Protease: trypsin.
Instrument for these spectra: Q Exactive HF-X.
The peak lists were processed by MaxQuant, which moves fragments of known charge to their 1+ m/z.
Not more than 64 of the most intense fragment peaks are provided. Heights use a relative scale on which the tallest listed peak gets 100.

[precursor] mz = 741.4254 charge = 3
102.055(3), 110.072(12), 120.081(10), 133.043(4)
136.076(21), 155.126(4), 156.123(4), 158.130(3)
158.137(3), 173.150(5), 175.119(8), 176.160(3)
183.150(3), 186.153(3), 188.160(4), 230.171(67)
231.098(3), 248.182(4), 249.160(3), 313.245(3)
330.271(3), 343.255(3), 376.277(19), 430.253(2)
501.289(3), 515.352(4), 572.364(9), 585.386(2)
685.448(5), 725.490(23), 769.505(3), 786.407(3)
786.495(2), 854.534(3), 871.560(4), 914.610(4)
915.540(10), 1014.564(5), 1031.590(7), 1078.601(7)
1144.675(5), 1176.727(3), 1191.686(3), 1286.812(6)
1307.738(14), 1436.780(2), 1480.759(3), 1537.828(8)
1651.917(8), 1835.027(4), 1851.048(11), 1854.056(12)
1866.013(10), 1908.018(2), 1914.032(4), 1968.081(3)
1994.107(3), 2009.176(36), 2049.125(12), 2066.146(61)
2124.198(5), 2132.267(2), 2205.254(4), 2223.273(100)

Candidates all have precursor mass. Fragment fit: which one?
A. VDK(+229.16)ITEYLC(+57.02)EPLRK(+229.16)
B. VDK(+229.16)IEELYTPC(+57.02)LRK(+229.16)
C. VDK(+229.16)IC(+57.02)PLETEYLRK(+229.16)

Option A. Totals of matched b and y ions: 14 for A, 4 for B and 4 for C.

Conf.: 99%
Fragment ions: 230.17: cleaved tag, 725.49: y4-NH3, 136.08: Imm-Y, 376.28: y1, 1307.74: y8, 915.54: b6, 572.36: b3, 1537.83: y10, 1031.59: y6, 1078.60: b7, 1144.68: y7, 685.45: b4, 1014.56: y6-NH3, 871.56: y5, 133.04: Imm-C(cam), 515.35: y2-NH3, 1191.69: b8, 1480.76: b10, 102.06: Imm-E, 854.53: y5-NH3, 1436.78: y9, 786.50: b5